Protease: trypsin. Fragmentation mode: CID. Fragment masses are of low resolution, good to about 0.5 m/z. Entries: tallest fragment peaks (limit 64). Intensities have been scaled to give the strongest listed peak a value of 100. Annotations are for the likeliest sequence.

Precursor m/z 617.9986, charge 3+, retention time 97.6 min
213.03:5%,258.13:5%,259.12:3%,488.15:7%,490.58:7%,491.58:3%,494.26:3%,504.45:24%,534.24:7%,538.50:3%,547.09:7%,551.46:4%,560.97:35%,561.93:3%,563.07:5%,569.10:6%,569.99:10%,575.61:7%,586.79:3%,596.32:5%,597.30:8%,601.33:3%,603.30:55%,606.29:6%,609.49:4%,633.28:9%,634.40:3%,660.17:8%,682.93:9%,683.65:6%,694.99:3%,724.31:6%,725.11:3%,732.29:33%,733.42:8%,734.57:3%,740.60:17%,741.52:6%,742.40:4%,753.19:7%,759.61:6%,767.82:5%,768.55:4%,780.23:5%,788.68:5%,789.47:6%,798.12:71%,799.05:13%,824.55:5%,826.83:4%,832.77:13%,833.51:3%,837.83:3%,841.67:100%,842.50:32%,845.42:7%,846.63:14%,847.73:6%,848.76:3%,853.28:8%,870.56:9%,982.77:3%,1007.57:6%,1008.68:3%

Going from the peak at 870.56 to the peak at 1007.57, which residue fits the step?
Delta = 137.01; match: histidine (H) (residue mass 137.06).

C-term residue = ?
Glutamate (E)

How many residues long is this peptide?
15 residues.

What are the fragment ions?
534.24 (y4), 633.28 (y5 +V), 732.29 (y6 +V), 845.42 (y7 +I), 569.99 (y9 2+ +RH), 682.93 (y11 2+ +II), 740.60 (y12 2+ +D), 798.12 (y13 2+ +D), 841.67 (y14 2+ +S), 258.13 (b2 +[+57.0215]-IS), 488.15 (b4 +DD), 870.56 (b7 +IIR), 1007.57 (b8 +H), 504.45 (b8 2+), 560.97 (b9 2+ +I), 660.17 (b11 2+ +VV), 832.77 (y14-H2O 2+ or y14-NH3 2+), 634.40 (y5 isotope), 733.42 (y6 isotope), 1008.68 (b8 isotope)

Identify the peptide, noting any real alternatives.
[+57.0215]-ISDDIIRHIVVKEEE 85%; something unlisted 15%